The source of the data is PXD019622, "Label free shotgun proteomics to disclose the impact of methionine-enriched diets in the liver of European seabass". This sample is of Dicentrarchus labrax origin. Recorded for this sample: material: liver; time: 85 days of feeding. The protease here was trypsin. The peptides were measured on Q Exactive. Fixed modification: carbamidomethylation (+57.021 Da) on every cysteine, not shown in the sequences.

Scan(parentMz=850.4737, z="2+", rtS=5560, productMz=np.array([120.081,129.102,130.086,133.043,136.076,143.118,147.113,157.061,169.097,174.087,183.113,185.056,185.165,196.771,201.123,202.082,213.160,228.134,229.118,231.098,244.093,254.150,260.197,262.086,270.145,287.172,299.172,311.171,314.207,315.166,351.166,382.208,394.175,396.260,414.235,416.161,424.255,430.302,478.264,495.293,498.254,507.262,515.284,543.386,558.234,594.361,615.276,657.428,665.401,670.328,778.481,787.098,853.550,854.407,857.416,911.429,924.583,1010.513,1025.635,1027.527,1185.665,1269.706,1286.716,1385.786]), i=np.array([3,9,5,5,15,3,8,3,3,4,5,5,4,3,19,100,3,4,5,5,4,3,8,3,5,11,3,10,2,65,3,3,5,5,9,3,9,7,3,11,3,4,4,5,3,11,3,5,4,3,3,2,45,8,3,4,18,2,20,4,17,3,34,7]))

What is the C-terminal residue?
Lysine (K).

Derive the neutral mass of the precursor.
1698.933 Da, which is the difference m/z − 1.00728 multiplied by 2.

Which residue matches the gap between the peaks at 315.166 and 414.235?
The residue matching the gap of 99.069 is valine (V), residue mass 99.068.

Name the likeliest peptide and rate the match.
SNIVTCTAPVNIAVIK [99%]

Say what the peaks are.
* 129.102 = y1-H2O
* 130.086 = y1-NH3
* 133.043 = C(cam) immonium
* 147.113 = y1
* 169.097 = internal AP
* 174.087 = a2
* 183.113 = internal VT-H2O
* 185.056 = b2-NH3
* 185.165 = internal IV-CO
* 201.123 = internal VT
* 202.082 = b2
* 213.160 = internal IV
* 228.134 = internal NI
* 260.197 = y2
* 262.086 = internal TC
* 270.145 = internal TAP
* 287.172 = a3
* 299.172 = internal NIA
* 311.171 = internal PVN
* 314.207 = internal IVT
* 315.166 = b3
* 382.208 = internal APVN
* 414.235 = b4
* 424.255 = internal PVNI
* 430.302 = y4
* 495.293 = internal PVNIA
* 498.254 = b5-NH3
* 515.284 = b5
* 543.386 = y5
* 594.361 = internal PVNIAV
* 657.428 = y6
* 853.550 = y8
* 924.583 = y9
* 1025.635 = y10
* 1185.665 = y11
* 1286.716 = y12
* 1385.786 = y13

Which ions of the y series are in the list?
y1, y2, y4, y5, y6, y8, y9, y10, y11, y12 and y13.

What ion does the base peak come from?
m/z 202.082: b2, the first 2 residues (SN), charge 1+.

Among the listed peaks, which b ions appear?
b2, b3, b4 and b5.